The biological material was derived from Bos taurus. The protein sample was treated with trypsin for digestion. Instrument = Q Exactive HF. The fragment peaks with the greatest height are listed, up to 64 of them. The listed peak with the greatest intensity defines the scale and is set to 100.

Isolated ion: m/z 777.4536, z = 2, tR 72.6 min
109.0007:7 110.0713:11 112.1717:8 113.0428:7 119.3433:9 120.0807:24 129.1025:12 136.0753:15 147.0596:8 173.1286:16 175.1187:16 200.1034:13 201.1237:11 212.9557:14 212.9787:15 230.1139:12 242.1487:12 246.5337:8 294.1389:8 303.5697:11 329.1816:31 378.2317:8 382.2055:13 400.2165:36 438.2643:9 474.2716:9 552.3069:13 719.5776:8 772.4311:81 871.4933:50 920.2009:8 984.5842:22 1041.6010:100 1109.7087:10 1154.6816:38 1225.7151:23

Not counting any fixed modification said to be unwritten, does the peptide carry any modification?
No, there is none to report.

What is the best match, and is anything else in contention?
  SLQALGLVGLQEAVR | almost certain

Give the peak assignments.
175.1187 (y1 +R), 474.2716 (y4 +EAV), 772.4311 (y7 +GLQ), 871.4933 (y8 +V), 984.5842 (y9 +L), 1041.6010 (y10 +G), 1154.6816 (y11 +L), 1225.7151 (y12 +A), 201.1237 (b2 +SL), 329.1816 (b3 +Q), 400.2165 (b4 +A), 382.2055 (b4-H2O), 552.3069 (b6-H2O), 173.1286 (a2), 200.1034 (internal QA), 242.1487 (internal LQ)

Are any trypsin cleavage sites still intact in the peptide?
Zero missed sites.